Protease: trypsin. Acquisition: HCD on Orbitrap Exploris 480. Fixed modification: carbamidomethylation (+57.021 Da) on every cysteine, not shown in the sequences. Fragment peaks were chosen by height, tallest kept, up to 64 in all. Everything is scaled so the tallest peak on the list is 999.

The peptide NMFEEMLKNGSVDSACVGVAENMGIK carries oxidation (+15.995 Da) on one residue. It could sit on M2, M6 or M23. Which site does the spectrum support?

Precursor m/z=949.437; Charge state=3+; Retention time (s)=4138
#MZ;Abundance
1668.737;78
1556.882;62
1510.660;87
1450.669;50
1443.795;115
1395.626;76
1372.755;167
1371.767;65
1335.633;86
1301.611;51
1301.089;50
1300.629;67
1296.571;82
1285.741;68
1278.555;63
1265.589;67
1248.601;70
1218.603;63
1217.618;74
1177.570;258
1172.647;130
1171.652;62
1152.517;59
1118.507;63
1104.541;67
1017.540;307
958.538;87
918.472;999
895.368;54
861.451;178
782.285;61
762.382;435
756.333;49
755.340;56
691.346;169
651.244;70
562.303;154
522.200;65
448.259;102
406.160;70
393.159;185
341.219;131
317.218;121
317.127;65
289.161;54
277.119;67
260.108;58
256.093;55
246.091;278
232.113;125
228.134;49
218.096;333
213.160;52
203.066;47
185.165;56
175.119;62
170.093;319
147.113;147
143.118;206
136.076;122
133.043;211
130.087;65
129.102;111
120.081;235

ion(s): b2 at 246.091, b3 at 393.159 and b5 at 651.244 | fits: M6 | does not fit: M2. The signal assigned to y7 at 762.382, y9 at 918.472 and y10 at 1017.540 is compatible with M6 and not with M23. Answer: M6 (NMFEEM(+15.99)LKNGSVDSACVGVAENMGIK).

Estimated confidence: 0.99
Peak assignments:
| m/z | ion |
|---|---|
| 120.081 | immonium F |
| 129.102 | y1-H2O |
| 130.087 | y1-NH3 |
| 133.043 | immonium C(cam) |
| 147.113 | y1 |
| 203.066 | internal-DS |
| 218.096 | a2 |
| 228.134 | internal-GVA |
| 232.113 | internal-CV-CO |
| 246.091 | b2 |
| 260.108 | internal-CV |
| 277.119 | internal-FE |
| 317.127 | internal-CVG |
| 317.218 | y3 |
| 393.159 | b3 |
| 406.160 | internal-FEE |
| 448.259 | y4 |
| 522.200 | b4 |
| 562.303 | y5 |
| 651.244 | b5 |
| 691.346 | y6 |
| 756.333 | b13^2 |
| 762.382 | y7 |
| 861.451 | y8 |
| 918.472 | y9 |
| 1017.540 | y10 |
| 1177.570 | y11 |
| 1248.601 | y12 |
| 1335.633 | y13 |
| 1450.669 | y14 |